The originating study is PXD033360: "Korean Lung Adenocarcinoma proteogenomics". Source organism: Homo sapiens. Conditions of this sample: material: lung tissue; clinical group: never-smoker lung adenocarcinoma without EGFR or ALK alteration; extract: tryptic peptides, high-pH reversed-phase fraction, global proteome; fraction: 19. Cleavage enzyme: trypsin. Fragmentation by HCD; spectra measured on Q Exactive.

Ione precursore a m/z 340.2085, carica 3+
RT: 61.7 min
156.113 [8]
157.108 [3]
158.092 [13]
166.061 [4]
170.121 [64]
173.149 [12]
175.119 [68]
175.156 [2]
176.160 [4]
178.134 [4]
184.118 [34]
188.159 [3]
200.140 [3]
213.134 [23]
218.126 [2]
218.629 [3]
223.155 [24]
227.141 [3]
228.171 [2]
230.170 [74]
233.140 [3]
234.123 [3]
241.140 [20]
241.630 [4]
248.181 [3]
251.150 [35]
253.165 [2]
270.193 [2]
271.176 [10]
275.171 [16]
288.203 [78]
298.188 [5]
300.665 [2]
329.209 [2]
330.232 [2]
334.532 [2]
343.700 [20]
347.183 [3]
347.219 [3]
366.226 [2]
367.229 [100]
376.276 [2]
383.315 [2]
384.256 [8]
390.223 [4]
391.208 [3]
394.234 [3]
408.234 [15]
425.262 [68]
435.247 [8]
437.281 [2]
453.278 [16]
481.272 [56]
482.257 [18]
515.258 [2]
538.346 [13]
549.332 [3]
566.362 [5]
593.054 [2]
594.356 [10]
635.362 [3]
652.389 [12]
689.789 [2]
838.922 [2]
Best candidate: [+229.1629]-HGGHLLR (confidence 60%); [+229.1629]-HGHGLLR (confidence 10%)
These differ by one swap of neighbours.
Observed mass: 1017.604 Da
Fragment matches for the first candidate: y1-H2O 157.108 | y1-NH3 158.092 | y1 175.119 | b1 2+ 184.118 | int(HL-CO) 223.155 | whole tag 230.170 | b3 2+ 241.140 | int(HL) 251.150 | y2-H2O 270.193 | y2-NH3 271.176 | y2 288.203 | y5 2+ 298.188 | b4-H2O 2+ 300.665 | p-NH3 3+ 334.532 | b1 367.229 | a3 453.278 | b3 481.272 | y4 538.346 | y6-NH3 635.362 | y6 652.389